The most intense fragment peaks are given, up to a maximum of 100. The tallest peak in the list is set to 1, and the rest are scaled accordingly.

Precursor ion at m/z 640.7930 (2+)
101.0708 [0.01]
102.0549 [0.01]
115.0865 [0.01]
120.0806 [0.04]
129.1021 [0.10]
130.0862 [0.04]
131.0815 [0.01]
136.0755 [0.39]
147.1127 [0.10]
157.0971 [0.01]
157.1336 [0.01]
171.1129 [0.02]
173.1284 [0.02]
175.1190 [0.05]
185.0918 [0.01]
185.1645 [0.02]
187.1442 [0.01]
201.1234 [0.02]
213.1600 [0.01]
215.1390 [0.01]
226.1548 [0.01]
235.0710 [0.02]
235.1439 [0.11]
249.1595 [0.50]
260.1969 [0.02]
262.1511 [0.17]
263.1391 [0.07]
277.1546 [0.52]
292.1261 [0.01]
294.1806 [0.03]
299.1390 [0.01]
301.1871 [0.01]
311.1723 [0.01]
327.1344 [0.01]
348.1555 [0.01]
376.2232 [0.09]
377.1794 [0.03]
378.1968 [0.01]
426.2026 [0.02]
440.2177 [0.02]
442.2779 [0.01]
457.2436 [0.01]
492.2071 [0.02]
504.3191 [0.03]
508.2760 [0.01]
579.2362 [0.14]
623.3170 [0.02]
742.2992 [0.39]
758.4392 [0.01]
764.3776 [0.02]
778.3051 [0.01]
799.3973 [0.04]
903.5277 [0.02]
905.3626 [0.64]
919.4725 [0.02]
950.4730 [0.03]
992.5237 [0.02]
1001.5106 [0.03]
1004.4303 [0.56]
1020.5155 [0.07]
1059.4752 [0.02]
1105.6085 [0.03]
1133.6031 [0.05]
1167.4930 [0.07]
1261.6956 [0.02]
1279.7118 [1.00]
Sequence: LYVYYSDDSR, 99%
Modified residues: none | Matched intensity: 64% | Cleavages seen: 9 of 9 | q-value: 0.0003 | Neutral mass: 1279.571 Da | Order taken from the database: none
Marked peaks: [(175.1190, "y1"), (262.1511, "y2"), (377.1794, "y3"), (492.2071, "y4"), (579.2362, "y5"), (742.2992, "y6"), (905.3626, "y7"), (1004.4303, "y8"), (1167.4930, "y9"), (277.1546, "b2"), (376.2232, "b3"), (249.1595, "a2"), (235.1439, "int YV-CO"), (263.1391, "int YV"), (299.1390, "int YY-CO"), (327.1344, "int YY"), (426.2026, "int YVY"), (136.0755, "imm. Y")]

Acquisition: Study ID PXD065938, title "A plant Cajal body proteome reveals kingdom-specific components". The origin of the sample is Nicotiana benthamiana. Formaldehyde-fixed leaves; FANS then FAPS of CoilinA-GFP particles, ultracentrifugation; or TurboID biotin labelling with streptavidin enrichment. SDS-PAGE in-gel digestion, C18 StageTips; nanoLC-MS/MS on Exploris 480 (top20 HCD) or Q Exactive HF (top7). The sample: material: leaf nuclear fractions and isolated Cajal bodies; extract: fluorescence-activated sorted nuclei and particles, crosslink reversed; method: label-free, Orbitrap Exploris 480, top20 HCD; pooled peak list. Proteins were subjected to digestion with trypsin. Processing: isotope clusters collapsed and converted to charge 1; other peaks left as measured.